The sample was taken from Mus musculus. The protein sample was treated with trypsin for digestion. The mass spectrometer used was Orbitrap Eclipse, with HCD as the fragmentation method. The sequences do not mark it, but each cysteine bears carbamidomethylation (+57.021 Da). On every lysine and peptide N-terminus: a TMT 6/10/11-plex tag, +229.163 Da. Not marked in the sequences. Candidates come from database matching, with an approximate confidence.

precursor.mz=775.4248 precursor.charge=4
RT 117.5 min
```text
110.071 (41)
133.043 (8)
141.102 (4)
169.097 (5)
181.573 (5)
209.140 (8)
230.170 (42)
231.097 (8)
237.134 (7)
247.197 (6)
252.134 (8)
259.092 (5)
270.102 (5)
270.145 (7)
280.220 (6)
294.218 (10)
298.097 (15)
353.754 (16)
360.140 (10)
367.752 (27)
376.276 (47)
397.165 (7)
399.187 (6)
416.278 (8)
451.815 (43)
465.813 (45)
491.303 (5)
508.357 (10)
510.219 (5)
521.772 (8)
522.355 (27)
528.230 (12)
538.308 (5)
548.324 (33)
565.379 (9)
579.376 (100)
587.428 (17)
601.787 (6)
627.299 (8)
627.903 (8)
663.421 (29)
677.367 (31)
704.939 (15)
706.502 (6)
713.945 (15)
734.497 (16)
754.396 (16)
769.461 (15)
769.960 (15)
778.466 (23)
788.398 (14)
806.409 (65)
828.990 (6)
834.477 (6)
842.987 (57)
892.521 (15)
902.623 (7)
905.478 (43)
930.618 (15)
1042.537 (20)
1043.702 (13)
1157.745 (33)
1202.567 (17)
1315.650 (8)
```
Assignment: KFPVLNPATEEVICHVEEGDK
Chance of being right: 0.99
Molecular formula: C130[13C]12H227N30[15N]3O41S
Calculated monoisotopic mass: 3097.6727 Da
Mass error: -0.8 ppm
Explained intensity: 89%
Precursor neutral mass: 3097.670 Da
Residues whose order the peaks leave open: none
Peak labels:
110.071 imm H
133.043 imm C(cam)
141.102 internal PA-CO
169.097 internal PA
209.140 internal HV-CO
230.170 whole tag
231.097 internal TE
237.134 internal HV
252.134 internal PAT-H2O
259.092 internal EE
270.102 internal CH-CO
270.145 internal PAT
294.218 b1 2+
298.097 internal CH
360.140 internal TEE
367.752 b2 2+
376.276 y1
397.165 internal CHV
399.187 internal PATE
416.278 b3 2+
465.813 b4 2+
491.303 y2
521.772 y7 2+
522.355 b5 2+
528.230 internal PATEE
548.324 y3
579.376 b6 2+
587.428 b1
601.787 y8 2+
627.299 internal PATEEV
627.903 b7 2+
663.421 b8 2+
677.367 y4
704.939 b9-H2O 2+
706.502 a2
713.945 b9 2+
734.497 b2
769.461 b10-H2O 2+
769.960 b10-NH3 2+
778.466 b10 2+
788.398 y5-H2O
806.409 y5
834.477 b11-NH3 2+
842.987 b11 2+
892.521 b12 2+
902.623 a4
905.478 y6
930.618 b4
1042.537 y7
1043.702 b5
1157.745 b6
1202.567 y8
1315.650 y9